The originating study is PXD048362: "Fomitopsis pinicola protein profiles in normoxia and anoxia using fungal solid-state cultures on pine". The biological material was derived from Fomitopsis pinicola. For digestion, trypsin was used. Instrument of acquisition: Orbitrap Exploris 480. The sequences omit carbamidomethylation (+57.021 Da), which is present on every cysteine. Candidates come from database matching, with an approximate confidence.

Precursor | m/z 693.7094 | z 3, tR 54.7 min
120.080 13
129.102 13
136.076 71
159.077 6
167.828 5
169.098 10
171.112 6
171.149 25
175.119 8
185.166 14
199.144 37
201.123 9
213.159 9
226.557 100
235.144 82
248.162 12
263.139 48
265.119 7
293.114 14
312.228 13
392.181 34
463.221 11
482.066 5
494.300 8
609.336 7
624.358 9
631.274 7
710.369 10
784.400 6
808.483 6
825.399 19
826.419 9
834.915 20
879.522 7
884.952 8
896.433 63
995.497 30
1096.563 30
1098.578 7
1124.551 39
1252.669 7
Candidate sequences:
#1 VVIVTGGNSGVGCAAIQHLAR [very high, 99%]
Formula: C88H151N29O27S
Calculated mass: 2078.1055 Da
Error: +0.4 ppm
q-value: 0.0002
Order taken from the database: G6-S9, G10-V11, G12-C13, A15-I16, Q17-A20
Marked peaks: [(171.149, "a2"), (175.119, "y1"), (199.144, "b2"), (312.228, "b3"), (624.358, "y5"), (784.400, "y16++"), (808.483, "y7"), (834.915, "y17++"), (879.522, "y8"), (1096.563, "y10"), (1252.669, "y12")]
Probable second peptide in the scan: VYEVADTDFVTK (2+, m/z 693.84): y2 248.162, b2 263.139, b3 392.181, y4 494.300, y6 710.369, y7 825.399, y8 896.433, y10 1124.551